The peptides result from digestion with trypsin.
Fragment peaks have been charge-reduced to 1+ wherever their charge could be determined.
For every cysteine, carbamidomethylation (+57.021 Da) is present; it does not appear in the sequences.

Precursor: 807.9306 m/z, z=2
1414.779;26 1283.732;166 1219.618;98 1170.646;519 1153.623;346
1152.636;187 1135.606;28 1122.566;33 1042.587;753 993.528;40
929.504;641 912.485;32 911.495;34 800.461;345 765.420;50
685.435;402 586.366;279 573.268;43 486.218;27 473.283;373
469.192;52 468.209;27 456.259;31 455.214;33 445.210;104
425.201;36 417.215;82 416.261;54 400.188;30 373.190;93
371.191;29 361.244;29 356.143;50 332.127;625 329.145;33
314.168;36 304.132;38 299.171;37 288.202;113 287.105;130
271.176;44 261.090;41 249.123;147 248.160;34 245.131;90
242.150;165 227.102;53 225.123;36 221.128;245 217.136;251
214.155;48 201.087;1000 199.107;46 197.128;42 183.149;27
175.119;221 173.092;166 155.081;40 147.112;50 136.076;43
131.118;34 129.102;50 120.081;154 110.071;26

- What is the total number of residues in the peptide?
  14 residues in total.

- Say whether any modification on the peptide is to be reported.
  The answer is no.

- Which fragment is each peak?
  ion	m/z
y1+	175.119
y2+	288.202
y3+	416.261
y4+	473.283
y5+	586.366
y6+	685.435
y7+	800.461
y8+	929.504
y9+	1042.587
y10+	1170.646
y11+	1283.732
y12+	1414.779
b2+	201.087
b3+	332.127
b4+	445.210
b5+	573.268
y2-NH3+	271.176
y4-NH3+	456.259
y8-H2O+	911.495
y8-NH3+	912.485
y10-H2O+	1152.636
y10-NH3+	1153.623
a2+	173.092
a3+	304.132
a4+	417.215
internal IQ-CO	214.155
internal MI-CO	217.136
internal IQ	242.150
internal MI	245.131
internal EM	261.090
internal LGQ	299.171
internal QLE	371.191
internal MIQ	373.190
internal QLED	486.218

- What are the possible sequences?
  AEMIQLEDVLGQLR
How sure: 0.99

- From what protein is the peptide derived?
  E3 ubiquitin-protein ligase BRE1 (SFRICE_007043, A0A2H1WUB1, Spodoptera frugiperda), residues 968 to 981; number of other genes with the same peptide: 1.

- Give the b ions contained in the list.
  b2, b3, b4 and b5.

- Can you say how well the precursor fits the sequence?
  The m/z calculates to 807.9296, so the error is +1.2 ppm.

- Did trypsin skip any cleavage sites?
  Count: 0.